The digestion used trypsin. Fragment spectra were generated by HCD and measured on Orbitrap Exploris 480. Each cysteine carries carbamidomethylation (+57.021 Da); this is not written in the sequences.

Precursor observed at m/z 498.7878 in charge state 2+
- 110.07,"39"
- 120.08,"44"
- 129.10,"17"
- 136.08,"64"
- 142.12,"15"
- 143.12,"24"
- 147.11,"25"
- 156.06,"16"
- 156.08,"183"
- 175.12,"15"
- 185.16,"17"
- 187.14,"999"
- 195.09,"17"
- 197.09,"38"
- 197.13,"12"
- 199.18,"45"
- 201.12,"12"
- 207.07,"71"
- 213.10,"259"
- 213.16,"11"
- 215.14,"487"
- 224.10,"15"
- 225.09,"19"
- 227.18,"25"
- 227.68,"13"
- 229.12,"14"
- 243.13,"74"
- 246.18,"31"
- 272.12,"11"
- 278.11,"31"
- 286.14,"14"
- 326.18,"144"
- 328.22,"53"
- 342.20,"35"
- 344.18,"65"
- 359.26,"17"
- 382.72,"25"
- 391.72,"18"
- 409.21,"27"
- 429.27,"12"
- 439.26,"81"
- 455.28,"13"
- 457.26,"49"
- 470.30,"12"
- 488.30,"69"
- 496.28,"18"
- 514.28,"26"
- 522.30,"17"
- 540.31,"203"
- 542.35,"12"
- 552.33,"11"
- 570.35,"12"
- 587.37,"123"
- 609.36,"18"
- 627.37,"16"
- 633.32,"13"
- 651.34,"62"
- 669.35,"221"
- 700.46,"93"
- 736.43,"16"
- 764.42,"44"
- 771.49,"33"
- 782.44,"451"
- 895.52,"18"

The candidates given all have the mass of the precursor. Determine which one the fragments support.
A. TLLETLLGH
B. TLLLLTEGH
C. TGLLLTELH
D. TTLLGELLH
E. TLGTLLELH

A fits best. For the b and y ions, the match counts are 12 for A, 8 for B, 2 for C, 3 for D and 5 for E.

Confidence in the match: firm
Marked peaks: 110.07 -> imm(H), 156.08 -> y1, 187.14 -> a2, 195.09 -> y2-H2O, 197.13 -> b2-H2O, 199.18 -> internal LL-CO, 213.10 -> y2, 215.14 -> b2, 227.18 -> internal LL, 243.13 -> internal LE, 326.18 -> y3, 328.22 -> b3, 344.18 -> internal LET, 382.72 -> y7-H2O²⁺, 391.72 -> y7²⁺, 429.27 -> a4, 439.26 -> y4, 457.26 -> b4, 522.30 -> y5-H2O, 540.31 -> y5, 651.34 -> y6-H2O, 669.35 -> y6, 764.42 -> y7-H2O, 782.44 -> y7, 895.52 -> y8